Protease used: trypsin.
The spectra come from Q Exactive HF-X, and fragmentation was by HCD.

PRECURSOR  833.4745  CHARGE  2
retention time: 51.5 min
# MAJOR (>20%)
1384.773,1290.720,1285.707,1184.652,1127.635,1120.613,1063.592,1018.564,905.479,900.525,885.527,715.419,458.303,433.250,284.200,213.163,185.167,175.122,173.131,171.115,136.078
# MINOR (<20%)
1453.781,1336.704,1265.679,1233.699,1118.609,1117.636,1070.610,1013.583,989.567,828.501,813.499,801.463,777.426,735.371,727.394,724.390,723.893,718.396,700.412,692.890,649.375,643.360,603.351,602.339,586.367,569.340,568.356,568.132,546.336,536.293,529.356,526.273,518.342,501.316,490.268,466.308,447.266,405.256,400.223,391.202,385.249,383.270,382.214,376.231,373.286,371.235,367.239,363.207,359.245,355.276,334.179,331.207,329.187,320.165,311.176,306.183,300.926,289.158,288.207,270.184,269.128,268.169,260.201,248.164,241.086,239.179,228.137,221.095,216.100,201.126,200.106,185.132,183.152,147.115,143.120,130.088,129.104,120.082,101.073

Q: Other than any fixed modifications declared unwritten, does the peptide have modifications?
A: No, nothing to report.

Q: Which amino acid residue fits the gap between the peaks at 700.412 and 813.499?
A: The match is leucine or isoleucine (L/I): gap 113.087, residue mass 113.084.

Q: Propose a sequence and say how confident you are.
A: {"IVYGIGYSLNQPITK": "confident"}

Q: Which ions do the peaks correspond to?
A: 1120.613 (y10+), 185.167 (a2+), 458.303 (y4+), 213.163 (b2+), 900.525 (y8+), 433.250 (b4+), 136.078 (immonium Y), 1290.720 (y12+), 1063.592 (y9+), 1453.781 (y13+), 248.164 (y2+), 334.179 (YGI internal), 147.115 (y1+), 101.073 (immonium Q), 700.412 (y6+), 813.499 (y7+), 405.256 (a4+), 518.342 (a5+), 1233.699 (y11+), 320.165 (VYG internal), 391.202 (YGIG internal), 129.104 (y1-H2O+), 727.394 (y13++), 228.137 (GIG internal), 569.340 (y5-NH3+), 376.231 (b3+), 130.088 (y1-NH3+), 546.336 (b5+), 586.367 (y5+), 718.396 (y13-H2O++), 568.356 (y5-H2O+)

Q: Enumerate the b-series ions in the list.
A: b2, b3, b4 and b5.

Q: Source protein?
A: BMP family protein (KII88_07435, A0AB35G0Q1, Leuconostoc gelidum), residues 106 to 120; number of other genes with the same peptide: 2.

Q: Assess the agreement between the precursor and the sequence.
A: The error is +12.4 ppm relative to the theoretical m/z of 833.4642.